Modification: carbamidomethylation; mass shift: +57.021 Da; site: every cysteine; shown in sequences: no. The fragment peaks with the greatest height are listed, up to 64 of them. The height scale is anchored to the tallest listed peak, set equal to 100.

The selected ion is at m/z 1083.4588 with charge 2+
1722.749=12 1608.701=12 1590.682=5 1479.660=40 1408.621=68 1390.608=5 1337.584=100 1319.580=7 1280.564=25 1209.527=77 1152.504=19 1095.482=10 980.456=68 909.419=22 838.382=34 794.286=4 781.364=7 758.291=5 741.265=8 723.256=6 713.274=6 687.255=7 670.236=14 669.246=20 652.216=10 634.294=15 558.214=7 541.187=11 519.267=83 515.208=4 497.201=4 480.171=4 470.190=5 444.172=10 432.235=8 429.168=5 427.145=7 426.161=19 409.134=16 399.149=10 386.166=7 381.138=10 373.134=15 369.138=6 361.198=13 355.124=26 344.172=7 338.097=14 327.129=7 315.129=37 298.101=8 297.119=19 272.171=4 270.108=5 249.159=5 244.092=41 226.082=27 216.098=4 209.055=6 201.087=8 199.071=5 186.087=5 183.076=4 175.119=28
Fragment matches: 175.119 [y1], 183.076 [int. EA-H2O], 186.087 [int. AN], 201.087 [int. EA], 216.098 [a2], 226.082 [b2-H2O], 244.092 [b2], 297.119 [int. NEA-H2O], 315.129 [int. NEA], 344.172 [y2-NH3], 355.124 [b3-H2O], 361.198 [y2], 373.134 [b3], 386.166 [int. ANEA], 426.161 [b4-H2O], 427.145 [b4-NH3], 432.235 [y3], 444.172 [b4], 519.267 [y4], 541.187 [b5-NH3], 558.214 [b5], 634.294 [y5], 669.246 [b6-H2O], 670.236 [b6-NH3], 687.255 [b6], 741.265 [b7-NH3], 758.291 [b7], 781.364 [y6], 838.382 [y7], 909.419 [y8], 980.456 [y9], 1095.482 [y10], 1152.504 [y11], 1209.527 [y12], 1280.564 [y13], 1319.580 [y14-H2O], 1337.584 [y14], 1390.608 [y15-H2O], 1408.621 [y15], 1479.660 [y16], 1590.682 [y17-H2O], 1608.701 [y17], 1722.749 [y18]
Top hit: ENEANEAAGAGGDAAGFDSAWR
ID confidence: 99%
Calculated monoisotopic mass: 2164.9046 Da
Precursor error: -0.7 ppm
Intensity explained: 87%
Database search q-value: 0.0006
Precursor neutral mass: 2164.903 Da
Order not fixed by the main ion series: E1-N2

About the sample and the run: Species listed for the study: Spodoptera frugiperda and Trichoplusia ni. Recorded for this sample: strain: Sf21; material: cells; extract: tryptic peptides, high pH reversed-phase prefractionated; method: MaxQuant Andromeda peak list, HCD FTMS. Proteins were proteolysed with trypsin. Charge deconvolution was applied to those fragments whose charge was readable.